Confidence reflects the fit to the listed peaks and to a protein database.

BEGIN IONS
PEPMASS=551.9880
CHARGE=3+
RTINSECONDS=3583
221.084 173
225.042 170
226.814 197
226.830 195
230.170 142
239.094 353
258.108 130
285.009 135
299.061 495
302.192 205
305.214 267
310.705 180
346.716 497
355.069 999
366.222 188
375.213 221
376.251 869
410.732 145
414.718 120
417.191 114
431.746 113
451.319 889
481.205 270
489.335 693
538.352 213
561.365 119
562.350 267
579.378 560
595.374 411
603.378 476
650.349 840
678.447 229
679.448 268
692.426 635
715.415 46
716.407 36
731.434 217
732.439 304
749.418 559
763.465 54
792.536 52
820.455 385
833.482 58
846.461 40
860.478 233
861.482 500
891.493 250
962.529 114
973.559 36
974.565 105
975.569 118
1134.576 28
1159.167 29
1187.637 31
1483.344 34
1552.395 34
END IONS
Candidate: (tmtpro)-VMDVAAAPGSK(tmtpro)
Assignment confidence: near certain
Other possibilities: none
Monoisotopic mass: 1652.9417 Da
Error: +0.3 ppm
Intensity explained: 34%
Bond coverage: 8 of 10
Precursor neutral mass: 1652.942 Da
Fragment matches: 305.214 -> cleaved tag, 346.716 -> y4++, 451.319 -> y1, 538.352 -> y2, 595.374 -> y3, 650.349 -> b3, 692.426 -> y4, 749.418 -> b4, 763.465 -> y5, 820.455 -> b5, 891.493 -> b6, 962.529 -> b7

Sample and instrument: The protease used was trypsin. Mass spectrometer used: Orbitrap Fusion Lumos.